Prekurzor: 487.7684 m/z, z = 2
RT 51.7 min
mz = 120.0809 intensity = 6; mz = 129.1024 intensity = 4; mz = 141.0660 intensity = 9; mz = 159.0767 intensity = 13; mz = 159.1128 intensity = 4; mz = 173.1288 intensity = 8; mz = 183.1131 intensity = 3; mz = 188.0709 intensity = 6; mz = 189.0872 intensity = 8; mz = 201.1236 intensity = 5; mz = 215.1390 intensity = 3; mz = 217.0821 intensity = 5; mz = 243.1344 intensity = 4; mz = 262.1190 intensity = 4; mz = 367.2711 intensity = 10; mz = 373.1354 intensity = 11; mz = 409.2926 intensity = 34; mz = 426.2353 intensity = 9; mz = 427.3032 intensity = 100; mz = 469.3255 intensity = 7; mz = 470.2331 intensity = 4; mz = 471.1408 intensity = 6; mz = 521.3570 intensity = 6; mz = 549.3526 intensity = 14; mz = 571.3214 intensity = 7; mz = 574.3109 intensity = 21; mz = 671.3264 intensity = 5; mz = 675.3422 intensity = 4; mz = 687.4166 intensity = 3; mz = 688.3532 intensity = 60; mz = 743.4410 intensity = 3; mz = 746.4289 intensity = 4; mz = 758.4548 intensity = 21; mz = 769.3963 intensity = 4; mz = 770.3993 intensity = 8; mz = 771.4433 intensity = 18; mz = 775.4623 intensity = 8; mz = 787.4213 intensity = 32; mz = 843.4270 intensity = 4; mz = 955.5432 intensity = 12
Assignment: SEAQRITGL
Posterior probability: 0.90
Elemental formula: C40H71N13O15
Monoisotopic mass: 973.5193 Da
Error: +3.1 ppm
Matched intensity: 9%
Backbone bonds with an ion: 3 of 8
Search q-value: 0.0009
Protein match: Dipeptidyl peptidase 2 (DPP7, Q9UHL4)
Residues whose order the peaks leave open: S1-E2, Q4-G8
Interpreted peaks:
mz = 120.0809 intensity = 6 assignment = none; mz = 129.1024 intensity = 4 assignment = none; mz = 141.0660 intensity = 9 assignment = none; mz = 159.0767 intensity = 13 assignment = none; mz = 159.1128 intensity = 4 assignment = none; mz = 173.1288 intensity = 8 assignment = none; mz = 183.1131 intensity = 3 assignment = none; mz = 188.0709 intensity = 6 assignment = none; mz = 189.0872 intensity = 8 assignment = a2; mz = 201.1236 intensity = 5 assignment = none; mz = 215.1390 intensity = 3 assignment = none; mz = 217.0821 intensity = 5 assignment = b2; mz = 243.1344 intensity = 4 assignment = none; mz = 262.1190 intensity = 4 assignment = none; mz = 367.2711 intensity = 10 assignment = none; mz = 373.1354 intensity = 11 assignment = none; mz = 409.2926 intensity = 34 assignment = none; mz = 426.2353 intensity = 9 assignment = none; mz = 427.3032 intensity = 100 assignment = none; mz = 469.3255 intensity = 7 assignment = none; mz = 470.2331 intensity = 4 assignment = none; mz = 471.1408 intensity = 6 assignment = none; mz = 521.3570 intensity = 6 assignment = none; mz = 549.3526 intensity = 14 assignment = none; mz = 571.3214 intensity = 7 assignment = none; mz = 574.3109 intensity = 21 assignment = none; mz = 671.3264 intensity = 5 assignment = none; mz = 675.3422 intensity = 4 assignment = none; mz = 687.4166 intensity = 3 assignment = y6; mz = 688.3532 intensity = 60 assignment = none; mz = 743.4410 intensity = 3 assignment = none; mz = 746.4289 intensity = 4 assignment = none; mz = 758.4548 intensity = 21 assignment = y7; mz = 769.3963 intensity = 4 assignment = b7-NH3; mz = 770.3993 intensity = 8 assignment = none; mz = 771.4433 intensity = 18 assignment = none; mz = 775.4623 intensity = 8 assignment = none; mz = 787.4213 intensity = 32 assignment = none; mz = 843.4270 intensity = 4 assignment = b8; mz = 955.5432 intensity = 12 assignment = none

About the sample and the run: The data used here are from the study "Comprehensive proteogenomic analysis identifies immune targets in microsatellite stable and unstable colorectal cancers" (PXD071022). Source organism: Homo sapiens. Experimental condition: material: primary tumor tissue (colon); clinical group: colorectal adenocarcinoma; extract: HLA class I peptides (W6/32 immunoprecipitation). Enzyme: none (no digestion step). Acquired on Orbitrap Ascend.